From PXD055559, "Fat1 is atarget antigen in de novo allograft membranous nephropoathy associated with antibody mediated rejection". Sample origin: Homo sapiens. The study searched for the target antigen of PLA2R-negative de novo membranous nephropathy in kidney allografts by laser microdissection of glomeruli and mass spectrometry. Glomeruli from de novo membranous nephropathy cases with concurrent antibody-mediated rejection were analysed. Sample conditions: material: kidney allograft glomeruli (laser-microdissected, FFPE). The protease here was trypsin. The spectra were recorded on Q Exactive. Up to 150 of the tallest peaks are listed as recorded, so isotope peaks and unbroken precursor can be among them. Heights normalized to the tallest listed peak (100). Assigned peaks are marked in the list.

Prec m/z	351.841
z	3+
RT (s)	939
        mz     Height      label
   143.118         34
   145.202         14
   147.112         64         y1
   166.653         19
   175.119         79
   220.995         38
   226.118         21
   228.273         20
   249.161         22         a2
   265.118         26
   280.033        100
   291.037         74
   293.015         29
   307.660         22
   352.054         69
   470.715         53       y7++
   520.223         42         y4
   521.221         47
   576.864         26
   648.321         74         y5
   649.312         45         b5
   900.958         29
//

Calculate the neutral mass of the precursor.
Neutral mass = 3 × (m/z − 1.00728) = 1052.501 Da.

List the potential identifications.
{"IYEKDEEK": 0.99}

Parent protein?
Glyoxalase domain-containing protein 4 (GLOD4, Q9HC38), residues 178 to 185.

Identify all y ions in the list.
y1, y4, y5 and y7.